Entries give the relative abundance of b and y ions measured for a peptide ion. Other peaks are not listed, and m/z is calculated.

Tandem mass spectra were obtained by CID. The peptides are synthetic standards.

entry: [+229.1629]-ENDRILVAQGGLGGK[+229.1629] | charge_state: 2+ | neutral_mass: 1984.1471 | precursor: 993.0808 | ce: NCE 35
# mass/charge, rel_int [%], assignment
359.213, 6, b1+
376.276, 20, y1+
433.297, 7, y2+
473.256, 5, b2+
490.319, 12, y3+
508.309, 5, y9++
570.832, 15, b8++
588.283, 34, b3+
603.403, 6, y4+
621.393, 1, y11++
634.862, 5, b9++
660.424, 10, y5+
663.372, 7, b10++
691.883, 5, b11++
699.443, 100, y12++
717.446, 25, y6+
744.384, 7, b4+
756.957, 11, y13++
805.447, 18, b14++
813.978, 26, y14++
845.504, 13, y7+
857.468, 4, b5+
916.541, 56, y8+
970.552, 22, b6+
1015.610, 15, y9+
1069.620, 18, b7+
1128.694, 9, y10+
1140.657, 10, b8+
1241.778, 17, y11+
1268.716, 10, b9+
1325.737, 3, b10+
1382.759, 5, b11+
1397.879, 18, y12+
1495.843, 5, b12+
1512.906, 3, y13+
1552.865, 3, b13+
1609.886, 5, b14+
1626.949, 3, y14+

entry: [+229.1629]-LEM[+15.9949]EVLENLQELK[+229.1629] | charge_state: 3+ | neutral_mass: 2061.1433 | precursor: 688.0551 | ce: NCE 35
# mass/charge, rel_int [%], assignment
245.184, 2, y2++
343.254, 6, b1+
373.734, 8, y4++
376.276, 100, y1+
430.276, 6, y5++
472.297, 10, b2+
487.298, 6, y6++
489.360, 66, y2+
551.819, 6, y7++
608.361, 11, y8++
618.402, 42, y3+
619.332, 13, b3+
657.895, 15, y9++
746.461, 34, y4+
748.375, 5, b4+
795.934, 3, y11++
847.443, 15, b5+
859.545, 6, y5+
860.455, 3, y12++
960.527, 13, b6+
973.588, 3, y6+
1089.570, 11, b7+
1102.631, 2, y7+
1203.613, 5, b8+
1316.697, 11, b9+

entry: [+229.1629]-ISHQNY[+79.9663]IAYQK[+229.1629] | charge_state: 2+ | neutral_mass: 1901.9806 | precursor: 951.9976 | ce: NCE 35
# mass/charge, rel_int [%], assignment
343.254, 54, b1+
376.276, 97, y1+
405.227, 7, b5++
430.286, 53, b2+
504.334, 82, y2+
526.742, 10, b6++
547.778, 1, y6++
567.345, 42, b3+
583.284, 8, b7++
604.799, 6, y7++
618.802, 2, b8++
667.398, 100, y3+
668.829, 53, y8++
695.404, 48, b4+
700.334, 14, b9++
737.358, 62, y9++
738.435, 91, y4+
764.363, 6, b10++
780.874, 25, y10++
809.447, 43, b5+
851.519, 75, y5+
1052.476, 32, b6+
1094.548, 28, y6+
1165.560, 49, b7+
1208.591, 63, y7+
1236.598, 46, b8+
1336.650, 3, y8+
1399.661, 45, b9+
1473.709, 27, y9+
1527.719, 55, b10+
1560.741, 63, y10+

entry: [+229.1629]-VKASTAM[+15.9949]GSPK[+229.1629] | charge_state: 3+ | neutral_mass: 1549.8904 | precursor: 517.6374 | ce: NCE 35
# mass/charge, rel_int [%], assignment
188.642, 1, y1++
229.170, 1, b2++
237.168, 6, y2++
280.684, 1, y3++
329.239, 2, b1+
358.729, 2, b5++
376.276, 10, y1+
382.712, 7, y5++
394.247, 4, b6++
418.231, 11, y6++
457.334, 9, b2+
467.765, 19, b7++
468.755, 6, y7++
473.328, 100, y2+
496.276, 43, b8++
528.371, 6, b3+
539.792, 36, b9++
547.789, 2, y9++
560.361, 9, y3+
588.318, 3, b10++
615.403, 5, b4+
617.382, 28, y4+
716.450, 7, b5+
764.417, 10, y5+
787.488, 10, b6+
835.455, 2, y6+
934.523, 1, b7+
1078.576, 2, b9+

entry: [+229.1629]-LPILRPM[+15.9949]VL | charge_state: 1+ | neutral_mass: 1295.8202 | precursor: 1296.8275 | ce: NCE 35
# mass/charge, rel_int [%], assignment
440.307, 2, b2+
475.258, 1, y4+
553.391, 11, b3+
631.360, 2, y5+
666.475, 19, b4+
744.444, 2, y6+
822.576, 100, b5+
857.528, 2, y7+
919.629, 2, b6+
954.581, 8, y8+
1066.664, 10, b7+
1165.733, 63, b8+

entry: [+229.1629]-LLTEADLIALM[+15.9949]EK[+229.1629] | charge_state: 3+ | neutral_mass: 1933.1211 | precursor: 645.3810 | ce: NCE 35
# mass/charge, rel_int [%], assignment
326.681, 16, y3++
376.276, 94, y1+
383.223, 34, y4++
418.741, 31, y5++
475.283, 12, y6++
505.318, 100, y2+
531.825, 3, y7++
557.386, 3, b3+
589.339, 16, y8++
624.857, 78, y9++
652.354, 56, y3+
686.429, 3, b4+
765.438, 41, y4+
836.475, 47, y5+
872.493, 22, b6+
949.559, 6, y6+
985.577, 31, b7+
1098.661, 37, b8+
1169.698, 25, b9+
1282.782, 9, b10+

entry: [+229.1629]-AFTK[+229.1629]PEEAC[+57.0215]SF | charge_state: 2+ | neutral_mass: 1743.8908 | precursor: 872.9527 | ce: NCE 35
# mass/charge, rel_int [%], assignment
301.207, 13, b1+
413.149, 3, y3+
448.276, 18, b2+
484.186, 2, y4+
502.321, 5, b5++
549.323, 10, b3+
566.842, 52, b6++
598.795, 2, y8++
613.229, 10, y5+
631.363, 100, b7++
649.318, 2, y9++
666.882, 42, b8++
722.853, 2, y10++
742.271, 26, y6+
746.897, 69, b9++
790.413, 82, b10++
839.324, 51, y7+
906.581, 52, b4+
1132.677, 8, b6+
1196.582, 14, y8+
1261.719, 7, b7+
1297.630, 20, y9+
1332.756, 10, b8+
1444.698, 18, y10+

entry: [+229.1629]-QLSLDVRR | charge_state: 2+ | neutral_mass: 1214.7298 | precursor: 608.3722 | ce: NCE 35
# mass/charge, rel_int [%], assignment
175.119, 9, y1+
273.161, 2, y4++
329.703, 3, y5++
331.220, 1, y2+
358.229, 8, b1+
430.288, 39, y3+
471.313, 7, b2+
521.316, 16, b7++
545.315, 14, y4+
558.345, 6, b3+
658.399, 5, y5+
671.429, 4, b4+
745.432, 3, y6+
786.456, 100, b5+
858.516, 5, y7+
885.524, 4, b6+
1041.625, 61, b7+

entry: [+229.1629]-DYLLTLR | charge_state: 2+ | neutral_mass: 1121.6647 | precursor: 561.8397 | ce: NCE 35
# mass/charge, rel_int [%], assignment
175.119, 32, y1+
288.203, 8, y2+
345.197, 70, b1+
389.251, 11, y3+
389.745, 2, y6++
502.335, 14, y4+
508.260, 26, b2+
615.419, 19, y5+
621.345, 71, b3+
734.429, 95, b4+
778.482, 100, y6+
835.476, 97, b5+
948.560, 34, b6+

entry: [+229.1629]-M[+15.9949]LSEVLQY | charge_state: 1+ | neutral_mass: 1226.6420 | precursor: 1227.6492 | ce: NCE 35
# mass/charge, rel_int [%], assignment
377.206, 3, b1+
490.290, 4, b2+
577.322, 5, b3+
706.364, 30, b4+
805.433, 62, b5+
851.451, 1, y7+
918.517, 71, b6+
1046.575, 100, b7+

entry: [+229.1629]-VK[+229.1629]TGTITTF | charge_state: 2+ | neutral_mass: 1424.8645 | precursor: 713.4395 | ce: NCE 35
# mass/charge, rel_int [%], assignment
267.134, 3, y2+
329.239, 5, b1+
422.786, 4, b4++
473.310, 45, b5++
529.852, 62, b6++
549.324, 2, y8++
580.376, 100, b7++
582.313, 3, y5+
630.900, 47, b8++
686.497, 7, b2+
787.544, 3, b3+
844.566, 2, b4+
945.613, 7, b5+
1058.697, 14, b6+
1097.640, 9, y8+
1159.745, 5, b7+

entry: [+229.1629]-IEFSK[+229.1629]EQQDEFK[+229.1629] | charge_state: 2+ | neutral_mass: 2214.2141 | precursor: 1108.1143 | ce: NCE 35
# mass/charge, rel_int [%], assignment
343.254, 5, b1+
376.276, 18, y1+
472.297, 18, b2+
523.344, 30, y2+
596.853, 3, b6++
619.365, 8, b3+
652.387, 87, y3+
660.882, 2, b7++
706.397, 5, b4+
724.911, 5, b8++
755.419, 5, y8++
767.414, 16, y4+
782.425, 38, b9++
798.935, 10, y9++
846.946, 16, b10++
872.470, 30, y10++
895.472, 10, y5+
920.480, 12, b11++
936.991, 23, y11++
1023.531, 23, y6+
1063.655, 25, b5+
1152.573, 21, y7+
1192.698, 42, b6+
1320.756, 15, b7+
1448.815, 13, b8+
1509.831, 9, y8+
1563.842, 100, b9+
1596.863, 13, y9+
1692.885, 22, b10+
1743.932, 16, y10+
1839.953, 12, b11+
1872.974, 13, y11+

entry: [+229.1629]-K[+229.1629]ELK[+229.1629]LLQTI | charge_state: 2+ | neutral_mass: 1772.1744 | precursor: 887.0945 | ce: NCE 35
# mass/charge, rel_int [%], assignment
587.428, 6, b1+
593.884, 23, y8++
650.452, 31, b5++
706.994, 37, b6++
716.471, 9, b2+
771.023, 100, b7++
821.547, 35, b8++
829.555, 6, b3+
944.634, 5, y6+
1057.718, 6, y7+
1186.813, 8, b4+
1299.897, 3, b5+
1412.981, 3, b6+